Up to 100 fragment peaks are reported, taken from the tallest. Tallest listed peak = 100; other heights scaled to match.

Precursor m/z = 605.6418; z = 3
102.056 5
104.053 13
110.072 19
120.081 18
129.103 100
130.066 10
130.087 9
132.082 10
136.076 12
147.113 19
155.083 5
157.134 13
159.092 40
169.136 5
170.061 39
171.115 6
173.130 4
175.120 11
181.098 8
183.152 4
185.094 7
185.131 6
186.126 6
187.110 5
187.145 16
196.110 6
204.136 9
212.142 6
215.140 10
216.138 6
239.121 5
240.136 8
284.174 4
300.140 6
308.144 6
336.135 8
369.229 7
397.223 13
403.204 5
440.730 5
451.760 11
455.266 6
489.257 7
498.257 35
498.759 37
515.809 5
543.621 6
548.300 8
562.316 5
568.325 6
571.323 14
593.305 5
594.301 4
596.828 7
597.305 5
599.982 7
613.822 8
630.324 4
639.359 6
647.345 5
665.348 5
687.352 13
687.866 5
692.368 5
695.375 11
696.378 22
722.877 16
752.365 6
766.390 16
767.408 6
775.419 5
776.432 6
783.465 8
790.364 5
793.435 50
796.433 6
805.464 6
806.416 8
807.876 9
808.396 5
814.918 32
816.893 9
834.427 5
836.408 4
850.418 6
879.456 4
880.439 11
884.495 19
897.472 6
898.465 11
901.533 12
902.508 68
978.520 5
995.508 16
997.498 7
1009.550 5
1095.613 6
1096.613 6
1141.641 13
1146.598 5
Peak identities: immonium M = 104.053 | immonium H = 110.072 | immonium F = 120.081 | y1-H2O = 129.103 | y1-NH3 = 130.087 | y1 = 147.113 | immonium W = 159.092 | y2 = 284.174 | y8²⁺ = 397.223 | y11²⁺ = 548.300 | y5 = 568.325 | y12²⁺ = 613.822 | y6 = 639.359 | y13²⁺ = 687.352 | y7 = 696.378 | y14²⁺ = 722.877 | y15²⁺ = 766.390 | y8 = 793.435 | y16²⁺ = 814.918
Putative IDs:
1) WPSAFMSSKPGAGINHK, 99%
Modifications: none | Theoretical neutral mass: 1813.8934 Da | Backbone bonds with an ion: 12 of 16 | Organism: Nitratidesulfovibrio vulgaris | Precursor neutral mass: 1813.904 Da

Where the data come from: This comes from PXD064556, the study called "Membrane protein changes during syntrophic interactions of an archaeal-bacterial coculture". Species in the dataset: Nitratidesulfovibrio vulgaris str. Hildenborough and Methanococcus maripaludis S2. Experimental condition: material: whole cells; medium: CCMA medium, anaerobic, 37 °C; time: stationary phase. enzyme=trypsin. Instrument: Orbitrap Exploris 480; fragmentation: HCD.